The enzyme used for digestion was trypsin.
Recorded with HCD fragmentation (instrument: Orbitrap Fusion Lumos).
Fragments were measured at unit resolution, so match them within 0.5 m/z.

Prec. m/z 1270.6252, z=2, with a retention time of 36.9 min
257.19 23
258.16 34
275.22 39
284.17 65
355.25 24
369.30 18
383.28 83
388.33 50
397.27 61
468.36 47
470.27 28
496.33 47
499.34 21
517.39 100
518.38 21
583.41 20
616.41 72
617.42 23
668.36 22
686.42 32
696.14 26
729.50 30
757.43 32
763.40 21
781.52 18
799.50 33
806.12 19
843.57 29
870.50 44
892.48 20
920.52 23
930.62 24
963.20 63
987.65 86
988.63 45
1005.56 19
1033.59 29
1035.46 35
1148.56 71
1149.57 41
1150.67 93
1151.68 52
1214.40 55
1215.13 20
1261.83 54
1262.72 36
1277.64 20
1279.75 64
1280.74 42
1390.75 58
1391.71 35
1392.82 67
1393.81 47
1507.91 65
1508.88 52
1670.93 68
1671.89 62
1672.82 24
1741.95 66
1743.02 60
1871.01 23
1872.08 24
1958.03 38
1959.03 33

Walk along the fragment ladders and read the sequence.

Precursor record: m/z 1270.6252 | charge 2+ | neutral mass 2539.236 Da.

Reading the y ions from the C-terminus, with water plus a proton (19.018) as the start:
y2 275.22: +256.20 = a gap consistent with K/Q + K/Q
y3 388.33: +113.11 = L/I
y4 517.39: +129.06 = E
y5 616.41: +99.02 = V
y6 729.50: +113.09 = L/I
y7 843.57: +114.07 = N
y8 930.62: +87.05 = S
y9 987.65: +57.03 = G
y10 1150.67: +163.02 = Y
y11 1279.75: +129.08 = E
y12 1392.82: +113.07 = L/I
y13 1507.91: +115.09 = D
y14 1670.93: +163.02 = Y
y15 1741.95: +71.02 = A
y16 1871.01: +129.06 = E
y17 1958.03: +87.02 = S
The gap from the last y ion to the whole peptide (MH+) is 582.21, which corresponds to residues not identified by this step

Take a proton (1.007) as the start and read the b series from the N-terminus:
b 397.27: +396.26 = residues not identified by this step
b 496.33: +99.06 = V
b 583.41: +87.08 = S
b 799.50: +216.09 = a gap consistent with C + L/I, or D + T, or E + S
b 870.50: +71.00 = A
b 1033.59: +163.09 = Y
b 1148.56: +114.97 = D
b 1390.75: +242.19 = a gap consistent with E + L/I, or K/Q + N

So far the sequence reads {396.26}VSSEAYDLEYGSNLVEL{256.20}, with masses in place of the unread parts. Mass does not tell L from I, so L stands for either.

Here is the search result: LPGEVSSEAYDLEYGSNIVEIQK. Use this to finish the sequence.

LPGE accounts for the 396.26 gap (calc. 396.201).
QK accounts for the 256.20 gap (calc. 256.154).
The whole peptide comes to 2539.233 Da, against 2539.236 measured.

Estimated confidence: very high
Ion assignments: y2-H2O (257.19) | y2 (275.22) | a4 (369.30) | y3 (388.33) | b4 (397.27) | a5 (468.36) | b5 (496.33) | y4-H2O (499.34) | y4 (517.39) | y4 13C (518.38) | b6 (583.41) | y5 (616.41) | y5 13C (617.42) | y6 (729.50) | b8-H2O (781.52) | b8 (799.50) | y7 (843.57) | b9 (870.50) | y8 (930.62) | y9 (987.65) | y9 13C (988.63) | a10 (1005.56) | b10 (1033.59) | b11 (1148.56) | b11 13C (1149.57) | y10 (1150.67) | y10 13C (1151.68) | y22 2+ (1214.40) | precursor-H2O 2+ (1261.83) | y11 (1279.75) | y11 13C (1280.74) | b13 (1390.75) | b13 13C (1391.71) | y12 (1392.82) | y12 13C (1393.81) | y13 (1507.91) | y13 13C (1508.88) | y14 (1670.93) | y14 13C (1671.89) | y15 (1741.95) | y15 13C (1743.02) | y16 (1871.01) | y16 13C (1872.08) | y17 (1958.03) | y17 13C (1959.03)